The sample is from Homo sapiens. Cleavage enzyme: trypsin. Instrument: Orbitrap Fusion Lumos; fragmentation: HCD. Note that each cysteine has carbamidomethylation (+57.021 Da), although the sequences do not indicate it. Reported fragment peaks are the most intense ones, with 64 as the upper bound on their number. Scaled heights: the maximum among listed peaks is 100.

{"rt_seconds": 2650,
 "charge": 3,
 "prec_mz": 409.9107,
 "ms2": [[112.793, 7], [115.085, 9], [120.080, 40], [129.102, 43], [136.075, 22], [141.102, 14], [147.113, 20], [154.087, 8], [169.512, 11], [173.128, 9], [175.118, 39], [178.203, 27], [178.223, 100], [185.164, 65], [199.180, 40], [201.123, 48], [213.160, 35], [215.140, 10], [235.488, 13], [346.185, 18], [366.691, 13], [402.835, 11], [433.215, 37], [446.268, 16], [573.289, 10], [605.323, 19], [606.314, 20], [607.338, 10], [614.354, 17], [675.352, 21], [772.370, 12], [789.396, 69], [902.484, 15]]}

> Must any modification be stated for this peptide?
Yes (a diglycine remnant of ubiquitin on K6).

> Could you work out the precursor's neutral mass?
1226.710 Da, found by subtracting 1.00728 from the m/z and multiplying the difference by 3.

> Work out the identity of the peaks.
y6: 789.396
a2: 185.164
y1: 175.118
y4: 433.215
b2: 213.160
y5: 675.352
y3: 346.185
y7: 902.484
y6-NH3: 772.370

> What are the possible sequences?
LVLINK[GG]SGNR, firm